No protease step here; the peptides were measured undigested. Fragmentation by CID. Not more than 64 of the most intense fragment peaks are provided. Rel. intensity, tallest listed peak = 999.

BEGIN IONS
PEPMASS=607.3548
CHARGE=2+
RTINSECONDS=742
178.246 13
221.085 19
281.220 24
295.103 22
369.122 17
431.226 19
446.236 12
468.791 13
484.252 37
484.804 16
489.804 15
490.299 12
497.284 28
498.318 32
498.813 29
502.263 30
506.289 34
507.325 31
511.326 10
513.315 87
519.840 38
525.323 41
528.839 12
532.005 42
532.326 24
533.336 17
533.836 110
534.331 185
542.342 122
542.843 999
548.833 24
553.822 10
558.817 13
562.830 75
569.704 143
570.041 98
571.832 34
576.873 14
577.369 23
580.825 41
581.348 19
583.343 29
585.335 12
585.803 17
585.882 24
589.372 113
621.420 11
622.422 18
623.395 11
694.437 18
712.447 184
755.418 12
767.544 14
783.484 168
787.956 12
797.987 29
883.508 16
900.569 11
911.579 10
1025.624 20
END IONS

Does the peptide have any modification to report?
Nope.

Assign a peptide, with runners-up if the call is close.
STGGKAPRKQLA - 0.99

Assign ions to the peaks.
  431.226 b5
  484.252 b6-H2O
  484.804 y9 2+
  497.284 b10-H2O 2+
  502.263 b6
  506.289 b10 2+
  513.315 y10 2+
  553.822 b11-H2O 2+
  562.830 b11 2+
  623.395 int PRKQL
  712.447 y6
  755.418 b8
  783.484 y7
  883.508 b9
  911.579 y8
  1025.624 y10

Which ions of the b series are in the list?
b5, b6, b8, b9, b10 and b11.

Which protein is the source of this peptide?
Histone H3.3 (H3-3A, P84243), residues 11 to 22 (shared; other genes: 5).

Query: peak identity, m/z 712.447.
The ion y6 gives the peak at m/z 712.447; it corresponds to the last 6 residues (PRKQLA), charge 1+.

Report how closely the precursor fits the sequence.
The m/z should be 607.3542 in theory, so the error is +1.0 ppm.